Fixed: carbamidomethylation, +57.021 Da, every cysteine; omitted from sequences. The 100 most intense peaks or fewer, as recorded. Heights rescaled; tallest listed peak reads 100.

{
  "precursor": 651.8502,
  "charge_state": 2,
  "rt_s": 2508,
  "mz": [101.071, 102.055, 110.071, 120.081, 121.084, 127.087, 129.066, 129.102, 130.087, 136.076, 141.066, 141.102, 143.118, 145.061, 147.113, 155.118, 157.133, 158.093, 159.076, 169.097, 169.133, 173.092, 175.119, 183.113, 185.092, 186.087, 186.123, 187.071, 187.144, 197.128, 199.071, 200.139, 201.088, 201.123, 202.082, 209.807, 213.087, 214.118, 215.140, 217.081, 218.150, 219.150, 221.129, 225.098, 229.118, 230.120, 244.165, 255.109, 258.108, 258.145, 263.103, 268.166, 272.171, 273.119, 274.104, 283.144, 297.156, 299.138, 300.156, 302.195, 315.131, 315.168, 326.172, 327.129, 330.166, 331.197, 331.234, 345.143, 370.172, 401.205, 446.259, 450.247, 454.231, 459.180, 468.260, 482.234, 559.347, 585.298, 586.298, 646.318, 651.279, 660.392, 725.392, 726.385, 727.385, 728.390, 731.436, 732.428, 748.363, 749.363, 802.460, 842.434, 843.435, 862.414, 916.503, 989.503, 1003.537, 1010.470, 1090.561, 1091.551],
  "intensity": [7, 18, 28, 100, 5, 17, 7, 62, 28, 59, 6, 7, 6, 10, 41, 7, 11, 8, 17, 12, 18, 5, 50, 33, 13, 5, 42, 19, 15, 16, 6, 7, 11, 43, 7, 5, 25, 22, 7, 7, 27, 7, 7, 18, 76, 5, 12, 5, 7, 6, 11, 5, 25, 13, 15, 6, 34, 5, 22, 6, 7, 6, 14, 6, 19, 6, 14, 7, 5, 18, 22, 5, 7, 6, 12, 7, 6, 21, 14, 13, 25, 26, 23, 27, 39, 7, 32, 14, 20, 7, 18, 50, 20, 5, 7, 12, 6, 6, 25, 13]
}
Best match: LDASNAATLDIAK
How sure: almost certain
Formula: C55H95N15O21 | Theoretical neutral mass: 1301.6827 Da | Precursor mass error: +2.4 ppm | Explained intensity: 30% | Protein match: Transaldolase (PTTT1_LOCUS7228, A0A8J9X1Q8) | Protein positions: 189-201 | Species: Phaeodactylum tricornutum | Residues whose order the peaks leave open: L1-D2
Annotation:
129.102: y1-18
130.087: y1-17
147.113: y1
201.123: a2
218.150: y2
229.118: b2
230.120: b2 M+1
255.109: int(ASN-18)
273.119: int(ASN)
274.104: int(DAS)
300.156: b3
330.166: int(TLD)
331.234: y3
401.205: int(ATLD)
446.259: y4
450.247: y9-17^2
559.347: y5
660.392: y6
731.436: y7
802.460: y8
916.503: y9
1003.537: y10
Probably mixed in: KAQDAAYFDTLGTVHSPK (3+, m/z 650.33): b2 200.139, y2 244.165, y3 331.197, y4 468.260, b6 585.298, y7 725.392, b7 748.363

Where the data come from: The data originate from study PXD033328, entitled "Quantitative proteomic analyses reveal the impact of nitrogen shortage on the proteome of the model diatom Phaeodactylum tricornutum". The sample originates from Phaeodactylum tricornutum. Recorded for this sample: strain: Pt1 CCMP2561; material: cells; time: 7 days. Digestion was done with trypsin. The mass spectrometer used was Q Exactive HF, with HCD as the fragmentation method.